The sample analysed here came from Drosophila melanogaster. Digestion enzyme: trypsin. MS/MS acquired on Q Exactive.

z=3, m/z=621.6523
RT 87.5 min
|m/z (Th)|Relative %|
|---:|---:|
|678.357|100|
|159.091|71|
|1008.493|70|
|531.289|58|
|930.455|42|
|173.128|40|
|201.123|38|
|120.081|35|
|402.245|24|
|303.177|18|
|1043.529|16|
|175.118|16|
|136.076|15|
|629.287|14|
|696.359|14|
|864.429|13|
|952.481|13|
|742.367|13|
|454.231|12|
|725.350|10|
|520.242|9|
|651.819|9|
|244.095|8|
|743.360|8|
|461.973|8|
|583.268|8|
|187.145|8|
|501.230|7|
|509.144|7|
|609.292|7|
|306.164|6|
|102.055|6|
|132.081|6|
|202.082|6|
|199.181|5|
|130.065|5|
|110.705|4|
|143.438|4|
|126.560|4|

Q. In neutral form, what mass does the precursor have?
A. The m/z less the proton mass (1.00728), all multiplied by 3, is 1861.935 Da.

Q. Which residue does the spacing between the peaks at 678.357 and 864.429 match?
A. Observed 186.072, residue mass 186.079, matched to tryptophan (W).

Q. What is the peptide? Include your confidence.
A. LSNADQIIGSWFEVQR (confidence 99%)

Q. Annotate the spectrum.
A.
m/z 678.357: y5
m/z 159.091: immonium W
m/z 1008.493: y8
m/z 531.289: y4
m/z 173.128: a2
m/z 201.123: b2
m/z 120.081: immonium F
m/z 402.245: y3
m/z 303.177: y2
m/z 175.118: y1
m/z 629.287: b6
m/z 864.429: y6
m/z 742.367: b7
m/z 725.350: b7-NH3
m/z 244.095: int. DQ
m/z 501.230: b5
m/z 102.055: immonium E
m/z 202.082: int. SN

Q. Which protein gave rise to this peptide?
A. Male fertility factor kl5 (kl-5, Q5LJN5), residues 1575 to 1590.

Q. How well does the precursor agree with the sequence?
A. The mass error is +1.5 ppm, as the calculated m/z is 621.6514.

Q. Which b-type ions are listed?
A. b2, b5, b6 and b7.

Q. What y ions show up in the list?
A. y1, y2, y3, y4, y5, y6 and y8.